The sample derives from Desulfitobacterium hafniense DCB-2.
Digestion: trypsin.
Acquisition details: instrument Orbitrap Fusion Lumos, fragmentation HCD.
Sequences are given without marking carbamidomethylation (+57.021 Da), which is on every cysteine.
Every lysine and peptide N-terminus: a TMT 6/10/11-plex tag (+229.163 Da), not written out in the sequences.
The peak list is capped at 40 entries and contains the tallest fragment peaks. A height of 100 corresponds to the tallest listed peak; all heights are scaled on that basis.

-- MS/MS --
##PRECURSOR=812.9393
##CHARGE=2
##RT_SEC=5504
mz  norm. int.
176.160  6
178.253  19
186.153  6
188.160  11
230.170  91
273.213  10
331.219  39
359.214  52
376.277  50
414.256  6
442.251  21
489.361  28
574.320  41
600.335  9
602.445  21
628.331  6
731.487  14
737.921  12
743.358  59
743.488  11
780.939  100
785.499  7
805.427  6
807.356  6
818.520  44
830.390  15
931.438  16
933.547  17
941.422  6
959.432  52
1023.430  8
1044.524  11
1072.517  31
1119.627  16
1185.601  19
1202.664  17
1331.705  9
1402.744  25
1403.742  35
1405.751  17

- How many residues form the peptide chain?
  Residue count: 9.

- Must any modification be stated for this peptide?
  Yes. The peptide carries the following: oxidation on M2.

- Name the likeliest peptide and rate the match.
  1) EM[Oxidation]WDSELLK: firm

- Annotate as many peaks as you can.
  - 230.17: whole tag
- 331.22: a1
- 359.21: b1
- 376.28: y1
- 442.25: b2-CH4SO
- 489.36: y2
- 602.45: y3
- 628.33: b3-CH4SO
- 731.49: y4
- 743.36: b4-CH4SO
- 780.94: precursor-CH4SO(2+)
- 807.36: b4
- 818.52: y5
- 830.39: b5-CH4SO
- 933.55: y6
- 959.43: b6-CH4SO
- 1023.43: b6
- 1072.52: b7-CH4SO
- 1119.63: y7
- 1185.60: b8-CH4SO
- 1202.66: y8-CH4SO

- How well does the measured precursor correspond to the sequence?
  Theoretical m/z = 812.9365, thus error = +3.5 ppm.

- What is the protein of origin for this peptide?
  Radical SAM domain protein (Dhaf_4172, B8FTT8), residues 284 to 292.

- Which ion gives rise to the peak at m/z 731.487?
  The ion at m/z 731.487 is y4, corresponding to the last 4 residues (ELLK), charge 1+.

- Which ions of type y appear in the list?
  y1, y2, y3, y4, y5, y6 and y7.